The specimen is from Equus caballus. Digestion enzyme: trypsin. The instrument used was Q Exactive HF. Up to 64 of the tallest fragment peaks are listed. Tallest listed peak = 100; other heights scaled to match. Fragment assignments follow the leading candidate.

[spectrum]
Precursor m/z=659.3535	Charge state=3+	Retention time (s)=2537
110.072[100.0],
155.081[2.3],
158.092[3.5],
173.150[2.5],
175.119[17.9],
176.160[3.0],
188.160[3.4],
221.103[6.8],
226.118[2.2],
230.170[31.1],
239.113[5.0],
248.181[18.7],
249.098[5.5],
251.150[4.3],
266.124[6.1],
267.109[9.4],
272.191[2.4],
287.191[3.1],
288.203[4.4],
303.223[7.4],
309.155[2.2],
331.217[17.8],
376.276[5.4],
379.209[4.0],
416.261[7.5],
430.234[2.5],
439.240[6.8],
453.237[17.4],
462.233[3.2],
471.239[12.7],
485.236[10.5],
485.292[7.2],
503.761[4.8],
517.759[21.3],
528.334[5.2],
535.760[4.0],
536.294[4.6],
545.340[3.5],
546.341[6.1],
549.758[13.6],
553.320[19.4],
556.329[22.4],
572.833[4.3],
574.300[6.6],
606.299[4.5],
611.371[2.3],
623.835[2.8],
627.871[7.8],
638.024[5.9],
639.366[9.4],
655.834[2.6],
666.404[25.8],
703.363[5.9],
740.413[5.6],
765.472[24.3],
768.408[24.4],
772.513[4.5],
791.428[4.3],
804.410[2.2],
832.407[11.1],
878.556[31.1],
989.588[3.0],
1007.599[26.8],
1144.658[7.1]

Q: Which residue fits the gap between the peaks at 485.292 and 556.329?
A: The residue matching the gap of 71.037 is alanine (A), residue mass 71.037.

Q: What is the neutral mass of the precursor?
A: M = (m/z − 1.00728) × 3 = 1975.039 Da.

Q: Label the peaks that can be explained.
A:
m/z 110.072: immonium H
m/z 155.081: int. PG
m/z 158.092: y1-NH3
m/z 175.119: y1
m/z 226.118: int. PGA
m/z 230.170: intact tag
m/z 239.113: int. EH-CO
m/z 249.098: int. EH-H2O
m/z 251.150: int. LH
m/z 266.124: int. HQ
m/z 267.109: int. EH
m/z 288.203: y2
m/z 303.223: a1
m/z 331.217: b1
m/z 379.209: int. LHQ
m/z 416.261: y3
m/z 485.236: b7 2+
m/z 485.292: b3
m/z 528.334: a4
m/z 536.294: y4-NH3
m/z 549.758: b8 2+
m/z 553.320: y4
m/z 556.329: b4
m/z 572.833: y9 2+
m/z 606.299: b9 2+
m/z 638.024: precursor-CH4SO 3+
m/z 639.366: b5-CH4SO
m/z 655.834: b10 2+
m/z 666.404: y5
m/z 703.363: b5
m/z 765.472: y6
m/z 768.408: b6-CH4SO
m/z 804.410: a6
m/z 832.407: b6
m/z 878.556: y7
m/z 989.588: y8-H2O
m/z 1007.599: y8
m/z 1144.658: y9

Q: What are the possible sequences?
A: (tmt)-TPGAM(ox)EHELVLHQLR
Probability: 0.99